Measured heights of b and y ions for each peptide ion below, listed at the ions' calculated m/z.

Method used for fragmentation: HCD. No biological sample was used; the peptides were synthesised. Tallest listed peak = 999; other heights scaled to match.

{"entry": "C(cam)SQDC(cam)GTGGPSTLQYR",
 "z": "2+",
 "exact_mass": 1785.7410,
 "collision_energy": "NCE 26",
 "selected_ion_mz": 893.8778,
 "peak_list": [[175.119,205,"y1"],[248.070,170,"b2"],[338.182,324,"y2"],[376.129,217,"b3"],[466.241,470,"y3"],[491.155,396,"b4"],[579.325,293,"y4"],[651.186,144,"b5"],[680.373,190,"y5"],[708.208,29,"b6"],[770.346,201,"y14^2"],[809.255,135,"b7"],[864.457,592,"y7"],[866.277,35,"b8"],[921.479,497,"y8"],[923.298,121,"b9"],[978.500,999,"y9"],[1079.548,227,"y10"],[1136.569,519,"y11"],[1296.600,304,"y12"],[1411.627,271,"y13"]]}

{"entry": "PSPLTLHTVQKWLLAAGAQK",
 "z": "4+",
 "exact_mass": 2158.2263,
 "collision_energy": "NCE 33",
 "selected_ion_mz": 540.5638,
 "peak_list": [[147.113,296,"y1"],[185.092,673,"b2"],[275.171,229,"y2"],[346.208,43,"y3"],[373.713,44,"b7^2"],[395.229,39,"b4"],[403.230,296,"y4"],[474.267,576,"y5"],[496.277,44,"b5"],[501.289,44,"b13^3"],[545.304,919,"y6"],[658.388,999,"y7"],[659.054,185,"y18^3"],[694.888,51,"b12^2"],[707.414,97,"y13^2"],[751.430,42,"b13^2"],[771.472,491,"y8"],[775.944,49,"y14^2"],[883.010,190,"y16^2"],[957.552,279,"y9"]]}

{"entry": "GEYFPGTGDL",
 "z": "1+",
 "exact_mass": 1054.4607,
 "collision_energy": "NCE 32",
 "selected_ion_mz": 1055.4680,
 "peak_list": [[132.102,4,"y1"],[187.071,35,"b2"],[247.129,20,"y2"],[304.150,11,"y3"],[350.135,154,"b3"],[405.198,37,"y4"],[462.219,34,"y5"],[559.272,999,"y6"],[594.256,8,"b5"],[651.277,5,"b6"],[706.341,107,"y7"],[752.325,9,"b7"],[809.346,3,"b8"],[869.404,2,"y8"]]}

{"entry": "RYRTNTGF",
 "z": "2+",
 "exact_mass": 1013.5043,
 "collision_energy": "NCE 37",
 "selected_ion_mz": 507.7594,
 "peak_list": [[166.086,999,"y1"],[223.108,627,"y2"],[289.164,177,"b4^2"],[320.172,84,"b2"],[324.155,115,"y3"],[346.185,156,"b5^2"],[396.709,91,"b6^2"],[425.220,198,"b7^2"],[476.273,58,"b3"],[577.320,69,"b4"],[695.347,148,"y6"],[858.410,430,"y7"]]}